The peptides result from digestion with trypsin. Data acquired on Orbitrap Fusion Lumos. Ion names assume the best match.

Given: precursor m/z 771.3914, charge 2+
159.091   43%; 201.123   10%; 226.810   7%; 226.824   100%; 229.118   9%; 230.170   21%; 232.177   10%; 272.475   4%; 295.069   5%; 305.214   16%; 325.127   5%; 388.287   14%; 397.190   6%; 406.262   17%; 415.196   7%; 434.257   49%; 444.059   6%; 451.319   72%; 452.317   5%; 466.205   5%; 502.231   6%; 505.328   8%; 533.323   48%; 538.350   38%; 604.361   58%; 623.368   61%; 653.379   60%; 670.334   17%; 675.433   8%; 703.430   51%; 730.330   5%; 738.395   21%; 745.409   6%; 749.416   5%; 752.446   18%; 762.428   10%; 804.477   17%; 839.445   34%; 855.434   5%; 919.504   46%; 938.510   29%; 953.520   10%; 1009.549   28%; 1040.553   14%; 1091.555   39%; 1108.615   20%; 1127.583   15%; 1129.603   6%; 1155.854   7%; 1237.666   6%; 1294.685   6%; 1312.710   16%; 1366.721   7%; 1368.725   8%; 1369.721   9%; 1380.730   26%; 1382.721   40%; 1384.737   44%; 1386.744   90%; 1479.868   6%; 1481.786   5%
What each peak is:
ion	m/z
y1 +K(tmtpro)	451.319
y2 +S	538.350
y3 +D	653.379
y4 +V	752.446
y6 +NS	953.520
y7 +S	1040.553
y8 +S	1127.583
b2 +EV	229.118
b3 +W	415.196
b4 +S	502.231
b3-H2O	397.190
a2	201.123
imm W	159.091
whole tag	305.214
Best hit: EVWSSNSVDSK(tmtpro) (prob. 0.99)
Mods: a TMTpro tag on K11 | Elemental formula: C60[13C]7H105N15[15N]2O24 | Bond coverage: 8 of 10 | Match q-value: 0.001 | From protein: LysM domain-containing protein (Bd0063, Q6MRL4) | Location: 288-298 | Precursor neutral mass: 1540.768 Da